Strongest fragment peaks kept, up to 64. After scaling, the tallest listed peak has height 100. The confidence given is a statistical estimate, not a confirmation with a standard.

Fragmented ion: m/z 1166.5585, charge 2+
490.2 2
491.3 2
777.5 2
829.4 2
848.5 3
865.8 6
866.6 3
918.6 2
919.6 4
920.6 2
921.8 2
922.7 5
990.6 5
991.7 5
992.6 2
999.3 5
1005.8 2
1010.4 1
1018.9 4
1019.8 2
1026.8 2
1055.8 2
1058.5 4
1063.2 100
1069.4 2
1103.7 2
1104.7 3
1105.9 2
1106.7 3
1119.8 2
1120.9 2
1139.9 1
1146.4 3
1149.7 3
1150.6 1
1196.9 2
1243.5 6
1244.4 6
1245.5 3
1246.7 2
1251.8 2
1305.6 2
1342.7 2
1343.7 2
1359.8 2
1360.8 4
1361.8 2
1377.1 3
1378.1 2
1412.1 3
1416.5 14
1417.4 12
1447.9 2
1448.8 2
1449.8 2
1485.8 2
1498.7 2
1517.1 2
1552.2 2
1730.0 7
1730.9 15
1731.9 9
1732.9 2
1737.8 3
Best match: YYYLPNASDAAIAAAASGAMAAAK
Match probability: 90%
Also possible: n/a
Elemental formula: C104H158N26O33S
Explained intensity: 12%
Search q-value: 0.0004
Residues whose order the peaks leave open: P5-S8, D9-A11, A16-K24
Matched peaks: 777.5 [y9]; 848.5 [y10]; 919.6 [y11]; 990.6 [y12]; 1103.7 [y13]; 1360.8 [y16]; 1730.0 [y20]; 490.2 [b3]; 1342.7 [b12]; 920.6 [y11 M+1]; 1361.8 [y16 M+1]

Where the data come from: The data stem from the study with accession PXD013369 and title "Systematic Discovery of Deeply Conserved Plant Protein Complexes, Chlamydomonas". Species: Chlamydomonas reinhardtii. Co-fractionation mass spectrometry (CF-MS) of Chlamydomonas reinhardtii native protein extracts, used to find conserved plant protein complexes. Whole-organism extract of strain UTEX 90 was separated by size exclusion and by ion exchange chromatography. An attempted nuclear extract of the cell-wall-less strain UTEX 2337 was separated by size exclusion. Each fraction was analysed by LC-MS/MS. Sample details: run type: fraction series; strain: UTEX 2337 (cell wall-less); material: whole cells; extract: nuclear extract (CelLytic PN kit); method: size exclusion fractionation (BioSep-SEC-s4000), Orbitrap Fusion; fraction: 34. The proteins were cleaved with trypsin. Low-resolution MS/MS; allow 0.5 m/z on fragment masses.